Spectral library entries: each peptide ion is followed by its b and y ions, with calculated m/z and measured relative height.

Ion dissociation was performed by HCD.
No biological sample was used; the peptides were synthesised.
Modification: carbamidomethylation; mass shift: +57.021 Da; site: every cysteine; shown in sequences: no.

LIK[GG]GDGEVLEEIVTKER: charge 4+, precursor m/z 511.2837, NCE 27
```text
[558.8166,999] [y9++]
[502.2746,529] [y8++]
[608.3508,380] [y10++]
[827.4258,290] [b7]
[605.9864,280] [y15+++]
[632.3726,170] [y5]
[533.3042,140] [y4]
[437.7533,120] [y7++]
[372.8802,110] [y9+++]
[643.6811,100] [y16+++]
[926.4942,90] [b8]
[745.4567,80] [y6]
[874.4993,80] [y7]
[227.1754,70] [b2]
[405.9030,50] [y10+++]
[414.2165,50] [b7++]
[701.3828,50] [y12++]
[1003.5419,50] [y8]
[698.3832,40] [b6]
[787.4070,40] [y14++]
[175.1190,30] [y1]
[432.2565,30] [y3]
[469.3133,30] [b3]
[672.8721,30] [y11++]
[908.4760,30] [y15++]
[304.1616,20] [y2]
[316.6899,20] [y5++]
[463.7507,20] [b8++]
[641.3617,20] [b5]
[758.8963,10] [y13++]
```

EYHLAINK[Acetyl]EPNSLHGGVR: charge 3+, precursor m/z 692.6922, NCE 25
```text
[468.7541,999] [y9++]
[936.5010,979] [y9]
[767.4102,789] [y14++]
[823.9523,549] [y15++]
[675.3497,460] [y12++]
[430.1721,350] [b3]
[1140.5684,350] [b9]
[731.8917,290] [y13++]
[543.2562,230] [b4]
[506.2665,200] [b8++]
[525.2892,200] [y5]
[727.3774,180] [b6]
[388.2303,150] [y4]
[776.3937,150] [b13++]
[614.2933,140] [b5]
[892.4818,140] [y16++]
[1011.5258,140] [b8]
[1065.5436,130] [y10]
[570.7878,120] [b9++]
[725.4053,100] [y7]
[839.4482,100] [y8]
[618.3282,50] [y11++]
[844.9232,50] [b14++]
[533.2755,40] [y10++]
[841.4203,40] [b7]
[873.4339,40] [b15++]
[263.1483,30] [y5++]
[619.3142,30] [b10++]
[638.3733,30] [y6]
```

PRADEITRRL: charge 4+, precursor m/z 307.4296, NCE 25
```text
[377.2194,999] [y9+++]
[394.2429,470] [y6++]
[329.7216,430] [y5++]
[273.1795,420] [y4++]
[487.2749,320] [y8++]
[451.7563,310] [y7++]
[254.1611,270] [b2]
[220.6162,240] [b4++]
[440.2252,120] [b4]
[569.2678,100] [b5]
[127.5842,50] [b2++]
[285.1375,50] [b5++]
[325.1983,50] [b3]
[288.2030,40] [y2]
[365.8721,30] [b9+++]
[132.1019,20] [y1]
```

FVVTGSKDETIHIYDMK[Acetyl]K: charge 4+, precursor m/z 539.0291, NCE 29
```text
[636.3242,999] [y16+++]
[603.3013,400] [y15+++]
[669.6679,300] [b17+++]
[247.1441,230] [b2]
[726.3491,210] [y5]
[669.3469,180] [y17+++]
[853.9246,180] [y14++]
[839.4332,170] [y6]
[488.7497,150] [y7++]
[569.6188,150] [y14+++]
[904.4484,120] [y15++]
[147.1128,90] [y1]
[448.2588,80] [y3]
[563.2858,60] [y4]
[317.2183,50] [y2]
[591.3137,50] [b6]
[717.8503,50] [y11++]
[976.4921,50] [y7]
[660.3369,40] [y10++]
[521.6010,20] [y12+++]
[550.6116,20] [y13+++]
[595.8156,20] [y9++]
[781.8978,20] [y12++]
[545.2917,10] [y8++]
```

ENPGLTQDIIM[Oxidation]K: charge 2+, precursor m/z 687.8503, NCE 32
```text
[566.3076,999] [y10++]
[864.4495,310] [y7]
[294.1482,200] [y2]
[1131.6078,160] [y10]
[244.0928,150] [b2]
[407.2323,120] [y3]
[1034.5551,110] [y9]
[612.2988,100] [b6]
[763.4019,90] [y6]
[520.3163,80] [y4]
[635.3433,80] [y5]
[977.5336,80] [y8]
[147.1128,70] [y1]
[398.1670,40] [b4]
[511.2511,20] [b5]
[623.3290,10] [y11++]
```

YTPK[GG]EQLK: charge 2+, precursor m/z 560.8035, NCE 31
```text
[428.7480,999] [y6++]
[856.4887,729] [y6]
[265.1183,150] [b2]
[479.2718,70] [y7++]
[517.2980,60] [y4]
[759.4359,60] [y5]
[147.1128,50] [y1]
[957.5364,30] [y7]
[260.1969,20] [y2]
[388.2554,20] [y3]
```

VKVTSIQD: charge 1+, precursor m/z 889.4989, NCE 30
```text
[628.4028,999] [b6]
[262.1034,649] [y2]
[756.4614,440] [b7]
[228.1707,380] [b2]
[327.2391,360] [b3]
[515.3188,360] [b5]
[428.2867,300] [b4]
[563.2672,240] [y5]
[375.1874,220] [y3]
[790.4305,150] [y7]
```

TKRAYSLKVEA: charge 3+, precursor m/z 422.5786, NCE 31
```text
[474.7849,999] [b8++]
[524.3191,979] [b9++]
[410.7374,859] [b7++]
[820.4676,799] [b7]
[582.8404,639] [y10++]
[446.2609,539] [y4]
[518.7929,519] [y9++]
[588.8404,420] [b10++]
[646.3770,340] [y6]
[354.1954,260] [b6++]
[620.3515,240] [b5]
[219.0975,220] [y2]
[310.6794,220] [b5++]
[559.3450,220] [y5]
[707.3835,200] [b6]
[386.2510,140] [b3]
[457.2881,140] [b4]
[948.5625,140] [b8]
[318.1660,120] [y3]
[193.6292,100] [b3++]
[230.1499,80] [b2]
[229.1477,40] [b4++]
```

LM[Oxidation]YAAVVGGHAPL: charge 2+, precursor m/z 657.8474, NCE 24
```text
[261.1267,999] [b2]
[1054.5680,884] [y11]
[650.3621,562] [y7]
[229.1547,539] [y2]
[551.2936,505] [y6]
[820.4676,448] [y9]
[424.1901,344] [b3]
[749.4304,344] [y8]
[665.3327,321] [b6]
[891.5047,299] [y10]
[495.2272,264] [b4]
[1086.5400,264] [b11]
[566.2643,230] [b5]
[543.7737,218] [b11++]
[601.3054,195] [y12++]
[764.4011,161] [b7]
[494.2722,92] [y5]
[300.1918,80] [y3]
[508.2551,69] [b10++]
[437.2507,46] [y4]
[1015.5030,46] [b10]
[527.7877,23] [y11++]
[1201.6034,23] [y12]
```

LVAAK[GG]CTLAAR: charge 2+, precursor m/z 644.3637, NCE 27
```text
[538.2875,999] [y9++]
[1075.5677,669] [y9]
[691.3556,410] [y6]
[1004.5306,310] [y8]
[502.7689,300] [y8++]
[933.4935,300] [y7]
[213.1598,240] [b2]
[467.2504,240] [y7++]
[284.1969,150] [b3]
[317.1932,110] [y3]
[175.1190,100] [y1]
[531.3250,80] [y5]
[430.2773,70] [y4]
[597.3719,70] [b5]
[971.5342,60] [b8]
[246.1561,40] [y2]
[355.2340,40] [b4]
```

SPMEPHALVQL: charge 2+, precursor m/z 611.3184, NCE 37
```text
[375.6656,999] [b7++]
[340.1471,699] [b6++]
[750.3239,579] [b7]
[863.4080,569] [b8]
[185.0921,460] [b2]
[132.1019,360] [y1]
[962.4764,360] [b9]
[432.2076,330] [b8++]
[260.1605,250] [y2]
[445.1751,210] [b4]
[777.4617,110] [y7]
[316.1326,100] [b3]
[1037.5448,60] [y9]
[359.2289,50] [y3]
[481.7419,40] [b9++]
[542.2279,40] [b5]
```

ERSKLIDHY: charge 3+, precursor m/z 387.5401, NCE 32
```text
[501.2780,999] [b4]
[319.1401,793] [y2]
[434.1670,588] [y3]
[547.2511,543] [y4]
[182.0812,529] [y1]
[490.2696,264] [b8++]
[286.1510,235] [b2]
[307.6847,191] [b5++]
[614.3621,162] [b5]
[660.3351,147] [y5]
[842.4730,132] [b7]
[373.1830,118] [b3]
[421.7402,44] [b7++]
[727.4461,44] [b6]
```

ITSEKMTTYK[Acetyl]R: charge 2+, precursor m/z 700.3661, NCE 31
```text
[841.4236,999] [y6]
[643.8241,619] [y10++]
[710.3832,599] [y5]
[593.3002,430] [y9++]
[1185.5933,390] [y9]
[969.5186,360] [y7]
[485.2629,220] [y7++]
[609.3355,180] [y4]
[215.1390,170] [b2]
[1098.5612,120] [y8]
[175.1190,110] [y1]
[690.3491,100] [b6]
[1286.6409,90] [y10]
[508.2878,80] [y3]
[431.2137,70] [b4]
[528.2575,70] [b9++]
[549.7842,40] [y8++]
[345.2245,30] [y2]
```

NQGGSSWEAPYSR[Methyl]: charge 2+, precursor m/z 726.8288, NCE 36
```text
[1210.5487,999] [y11]
[607.3198,959] [y5]
[536.2827,809] [y4]
[736.3624,699] [y6]
[243.1088,480] [b2]
[922.4418,480] [y7]
[189.1346,450] [y1]
[1009.4738,420] [y8]
[1153.5272,330] [y10]
[1096.5059,210] [y9]
[300.1302,120] [b3]
[505.2405,110] [y8++]
[276.1666,30] [y2]
[357.1517,30] [b4]
```